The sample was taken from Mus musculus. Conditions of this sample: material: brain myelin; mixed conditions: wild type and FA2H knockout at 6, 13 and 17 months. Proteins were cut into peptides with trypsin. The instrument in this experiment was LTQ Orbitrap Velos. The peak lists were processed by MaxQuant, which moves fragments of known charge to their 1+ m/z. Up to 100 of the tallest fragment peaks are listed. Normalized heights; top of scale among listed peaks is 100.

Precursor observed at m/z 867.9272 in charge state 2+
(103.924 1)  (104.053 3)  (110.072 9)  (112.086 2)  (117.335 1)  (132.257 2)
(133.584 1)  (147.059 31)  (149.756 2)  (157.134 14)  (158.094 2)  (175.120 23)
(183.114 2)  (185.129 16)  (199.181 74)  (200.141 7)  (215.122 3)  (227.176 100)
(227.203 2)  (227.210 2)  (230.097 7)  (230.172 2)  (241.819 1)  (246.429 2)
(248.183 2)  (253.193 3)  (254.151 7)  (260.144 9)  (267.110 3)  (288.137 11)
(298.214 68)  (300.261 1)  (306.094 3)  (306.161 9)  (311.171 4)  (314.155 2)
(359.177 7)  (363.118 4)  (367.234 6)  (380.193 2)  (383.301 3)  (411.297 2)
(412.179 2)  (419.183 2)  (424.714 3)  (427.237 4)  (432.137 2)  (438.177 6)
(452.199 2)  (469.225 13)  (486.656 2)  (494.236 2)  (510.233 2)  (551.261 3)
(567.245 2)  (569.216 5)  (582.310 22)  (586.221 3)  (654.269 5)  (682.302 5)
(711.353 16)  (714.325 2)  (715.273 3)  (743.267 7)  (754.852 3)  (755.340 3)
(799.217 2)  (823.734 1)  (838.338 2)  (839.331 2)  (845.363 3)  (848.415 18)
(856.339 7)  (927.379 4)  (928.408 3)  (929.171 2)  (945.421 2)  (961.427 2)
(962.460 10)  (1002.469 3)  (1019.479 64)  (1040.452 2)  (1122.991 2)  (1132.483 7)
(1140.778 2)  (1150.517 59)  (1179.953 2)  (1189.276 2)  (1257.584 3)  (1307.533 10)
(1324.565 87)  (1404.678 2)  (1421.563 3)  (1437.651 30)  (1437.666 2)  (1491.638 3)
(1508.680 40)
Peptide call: ILALC(pam)MGNHELYMR
Assignment confidence: 0.99
Close rivals: none
Mods: propionamide on C5 | Formula: C75H123N21O20S3 | Calculated monoisotopic mass: 1733.8415 Da | Error: -1.0 ppm | Backbone bonds with an ion: 12 of 13 | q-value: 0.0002
What each peak is: 227.176 -> b2; 1324.565 -> y10; 199.181 -> a2; 298.214 -> b3; 1019.479 -> y8; 1150.517 -> y9; 1508.680 -> y12; 1437.651 -> y11; 175.120 -> y1; 582.310 -> y4; 848.415 -> y6; 185.129 -> int(LA); 711.353 -> y5; 157.134 -> int(LA-CO); 469.225 -> y3; 288.137 -> int(LC(pam)); 962.460 -> y7; 1307.533 -> y10-NH3; 260.144 -> int(LC(pam)-CO); 306.161 -> y2; 110.072 -> immonium H; 359.177 -> int(ALC(pam)); 438.177 -> int(GNHE); 654.269 -> y10-NH3^2; 363.118 -> int(C(pam)MG); 104.053 -> immonium M; 383.301 -> a4; 267.110 -> int(HE); 306.094 -> int(C(pam)M); 754.852 -> y12^2; 945.421 -> y7-NH3; 419.183 -> int(LC(pam)M); 112.086 -> immonium R-NH3; 411.297 -> b4; 158.094 -> y1-NH3; 452.199 -> y3-NH3; 380.193 -> int(HEL); 494.236 -> int(NHEL); 567.245 -> y9-NH3^2